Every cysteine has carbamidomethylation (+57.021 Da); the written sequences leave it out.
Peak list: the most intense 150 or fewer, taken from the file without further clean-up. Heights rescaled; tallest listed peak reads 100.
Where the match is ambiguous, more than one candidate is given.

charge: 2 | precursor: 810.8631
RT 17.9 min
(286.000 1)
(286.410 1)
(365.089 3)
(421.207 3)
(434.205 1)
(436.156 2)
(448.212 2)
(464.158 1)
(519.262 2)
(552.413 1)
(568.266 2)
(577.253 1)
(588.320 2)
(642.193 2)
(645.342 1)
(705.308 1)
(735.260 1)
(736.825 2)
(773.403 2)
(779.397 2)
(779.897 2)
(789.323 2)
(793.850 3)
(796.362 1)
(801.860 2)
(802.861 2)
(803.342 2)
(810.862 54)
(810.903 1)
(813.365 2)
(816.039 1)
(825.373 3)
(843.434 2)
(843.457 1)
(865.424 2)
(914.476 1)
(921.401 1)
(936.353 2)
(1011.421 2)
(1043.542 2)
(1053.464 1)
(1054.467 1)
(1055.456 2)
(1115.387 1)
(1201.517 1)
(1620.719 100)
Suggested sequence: YKEFGAENYADASR
Certainty: probable, 90%
Formula: C71H101N19O25
Monoisotopic mass: 1619.7216 Da
Share of listed intensity explained: 76%
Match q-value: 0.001
Residues the ladder does not order: Y1-E3, G5-E7, N8-Y9, D11-R14
Fragment assignments:
mz,ion
448.212,y4
519.262,y5
796.362,y7
1053.464,y10
421.207,b3
568.266,b4
825.373,b7
921.401,b8-H2O
801.860,p-H2O 2+
810.862,p 2+
1620.719,p
1054.467,y10 M+1
Probably mixed in: M(+15.99)GCVIQAAQGQNVAR (2+, m/z 809.89): b4 464.158, b6 705.308, y8 843.434, y9 914.476

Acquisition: The enzyme used for digestion was trypsin.